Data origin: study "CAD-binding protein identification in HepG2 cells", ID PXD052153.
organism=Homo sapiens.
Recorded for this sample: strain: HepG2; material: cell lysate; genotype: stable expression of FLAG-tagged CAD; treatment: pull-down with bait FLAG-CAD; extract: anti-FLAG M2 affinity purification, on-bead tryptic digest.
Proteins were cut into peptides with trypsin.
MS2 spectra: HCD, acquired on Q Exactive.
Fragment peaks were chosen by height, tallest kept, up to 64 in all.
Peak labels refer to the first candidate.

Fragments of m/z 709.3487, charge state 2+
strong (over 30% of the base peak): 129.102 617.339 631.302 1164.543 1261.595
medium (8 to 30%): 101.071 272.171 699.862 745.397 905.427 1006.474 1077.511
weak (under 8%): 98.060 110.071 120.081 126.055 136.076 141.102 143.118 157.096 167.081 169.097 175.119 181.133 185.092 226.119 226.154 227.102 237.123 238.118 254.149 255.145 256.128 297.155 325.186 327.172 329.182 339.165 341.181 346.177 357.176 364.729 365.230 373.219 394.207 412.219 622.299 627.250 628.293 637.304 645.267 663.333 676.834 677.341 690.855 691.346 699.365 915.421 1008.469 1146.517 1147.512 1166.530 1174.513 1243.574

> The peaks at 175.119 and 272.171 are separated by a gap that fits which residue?
A gap of 97.052 fits proline (P), residue mass 97.053.

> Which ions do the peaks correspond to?
imm. Q = 101.07, imm. F = 120.08, a1+ = 129.10, b1+ = 157.10, int PS-H2O = 167.08, y1+ = 175.12, int PS = 185.09, int QP = 226.12, a2+ = 226.15, int PSA-H2O = 238.12, b2+ = 254.15, y2-NH3+ = 255.15, int PSA = 256.13, y2+ = 272.17, b3+ = 341.18, int PFT = 346.18, int PSAT = 357.18, y3+ = 373.22, b4-H2O+ = 394.21, b4+ = 412.22, y5+ = 617.34, y11-H2O++ = 622.30, y11++ = 631.30, int PSATC(cam)Q = 645.27, y6+ = 745.40, y7+ = 905.43, y8+ = 1006.47, y9+ = 1077.51, b10+ = 1146.52, y10-NH3+ = 1147.51, y10+ = 1164.54, b11+ = 1243.57, y11+ = 1261.60

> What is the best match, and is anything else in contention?
(cam)-VPSATC(cam)QPFTPR
How sure: fairly confident, 85%

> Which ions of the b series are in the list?
b1, b2, b3, b4, b10 and b11.

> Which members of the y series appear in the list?
y1, y2, y3, y5, y6, y7, y8, y9, y10 and y11.